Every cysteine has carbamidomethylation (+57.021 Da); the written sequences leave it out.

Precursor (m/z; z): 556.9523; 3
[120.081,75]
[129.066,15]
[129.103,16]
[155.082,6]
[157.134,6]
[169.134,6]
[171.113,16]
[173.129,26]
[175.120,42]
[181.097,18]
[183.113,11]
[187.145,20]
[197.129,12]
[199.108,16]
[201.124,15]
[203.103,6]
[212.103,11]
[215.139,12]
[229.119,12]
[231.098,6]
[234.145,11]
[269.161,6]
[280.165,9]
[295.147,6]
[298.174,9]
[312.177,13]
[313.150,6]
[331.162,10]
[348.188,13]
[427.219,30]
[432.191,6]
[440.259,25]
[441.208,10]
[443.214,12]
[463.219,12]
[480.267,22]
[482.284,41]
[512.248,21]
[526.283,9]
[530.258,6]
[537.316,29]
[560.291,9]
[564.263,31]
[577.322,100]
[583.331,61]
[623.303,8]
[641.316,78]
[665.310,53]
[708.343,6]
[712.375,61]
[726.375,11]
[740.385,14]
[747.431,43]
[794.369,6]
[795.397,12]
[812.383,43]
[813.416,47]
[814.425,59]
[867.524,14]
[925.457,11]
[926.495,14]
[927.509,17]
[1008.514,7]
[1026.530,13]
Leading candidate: AGATGTAITLFTTDNSK
Estimated probability: 0.99
Modifications: none
Theoretical neutral mass: 1667.8366 Da
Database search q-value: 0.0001
Source protein: RNA helicase (BJF96_g1874, A0A2J8EDI3)
Protein positions: 480-496
Residues the ladder does not order: A1-G2, A3-A7, I8-T9, S16-K17
Peak annotations:
[120.081,75] = F immonium
[129.066,15] = b_2
[129.103,16] = y_1-H2O
[155.082,6] = none
[157.134,6] = none
[169.134,6] = none
[171.113,16] = none
[173.129,26] = none
[175.120,42] = none
[181.097,18] = none
[183.113,11] = none
[187.145,20] = none
[197.129,12] = none
[199.108,16] = none
[201.124,15] = none
[203.103,6] = none
[212.103,11] = none
[215.139,12] = none
[229.119,12] = none
[231.098,6] = none
[234.145,11] = y_2
[269.161,6] = none
[280.165,9] = none
[295.147,6] = none
[298.174,9] = none
[312.177,13] = none
[313.150,6] = none
[331.162,10] = y_3-NH3
[348.188,13] = y_3
[427.219,30] = none
[432.191,6] = none
[440.259,25] = none
[441.208,10] = b_6-H2O
[443.214,12] = none
[463.219,12] = y_4
[480.267,22] = none
[482.284,41] = none
[512.248,21] = b_7-H2O
[526.283,9] = none
[530.258,6] = b_7
[537.316,29] = none
[560.291,9] = none
[564.263,31] = y_5
[577.322,100] = none
[583.331,61] = none
[623.303,8] = none
[641.316,78] = none
[665.310,53] = y_6
[708.343,6] = none
[712.375,61] = none
[726.375,11] = b_9-H2O
[740.385,14] = none
[747.431,43] = none
[794.369,6] = y_7-H2O
[795.397,12] = none
[812.383,43] = y_7
[813.416,47] = none
[814.425,59] = none
[867.524,14] = none
[925.457,11] = y_8
[926.495,14] = none
[927.509,17] = none
[1008.514,7] = y_9-H2O
[1026.530,13] = none

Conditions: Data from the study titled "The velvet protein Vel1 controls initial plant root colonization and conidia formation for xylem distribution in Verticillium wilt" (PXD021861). The sample analysed here came from Verticillium dahliae JR2. Experimental condition: strain: JR2; material: mycelium; medium: potato dextrose medium; time: 72 h growth; extract: GFP-Trap affinity pull-down. Cleavage enzyme: trypsin. The mass spectrometer used for acquisition was Q Exactive HF. Fragments with a clear isotope pattern were recalculated as singly charged ions.